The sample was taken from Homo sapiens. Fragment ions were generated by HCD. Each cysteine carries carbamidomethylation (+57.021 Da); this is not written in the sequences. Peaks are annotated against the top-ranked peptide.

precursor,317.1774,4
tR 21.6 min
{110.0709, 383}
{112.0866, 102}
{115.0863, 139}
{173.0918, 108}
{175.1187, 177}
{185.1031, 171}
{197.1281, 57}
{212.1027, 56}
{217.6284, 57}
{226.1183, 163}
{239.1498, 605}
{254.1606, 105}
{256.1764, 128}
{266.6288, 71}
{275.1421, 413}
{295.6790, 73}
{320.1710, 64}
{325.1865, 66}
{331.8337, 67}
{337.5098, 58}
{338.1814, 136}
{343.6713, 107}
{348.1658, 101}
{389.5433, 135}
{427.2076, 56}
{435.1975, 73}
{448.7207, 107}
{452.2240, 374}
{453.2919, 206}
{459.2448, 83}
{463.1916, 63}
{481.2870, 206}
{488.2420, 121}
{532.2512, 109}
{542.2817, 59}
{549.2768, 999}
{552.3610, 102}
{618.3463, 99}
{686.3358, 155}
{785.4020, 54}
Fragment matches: 175.1187 [y1 +R] | 338.1814 [y2 +Y] | 452.2240 [y3 +N] | 549.2768 [y4 +P] | 275.1421 [y4 2+] | 686.3358 [y5 +H] | 343.6713 [y5 2+] | 785.4020 [y6 +V] | 337.5098 [y8 3+ +PQ] | 389.5433 [y9 3+ +R] | 256.1764 [b2 +VR] | 481.2870 [b4 +PQ] | 320.1710 [y2-H2O] | 435.1975 [y3-NH3] | 532.2512 [y4-NH3] | 266.6288 [y4-NH3 2+] | 448.7207 [y7-NH3 2+] | 239.1498 [b2-NH3] | 453.2919 [a4] | 212.1027 [internal PN] | 226.1183 [internal PQ] | 254.1606 [internal RP] | 325.1865 [internal PQV] | 110.0709 [imm H] | 112.0866 [imm R-NH3]
Rank 1: VRPQVHPNYR 99%
Mods: none | Theoretical neutral mass: 1264.6789 Da | Share of listed intensity explained: 79% | Bond coverage: 8 of 9 | Protein match: V-type proton ATPase subunit G 2 (ATP6V1G2, O95670) | Location: 106-115 | Species: Homo sapiens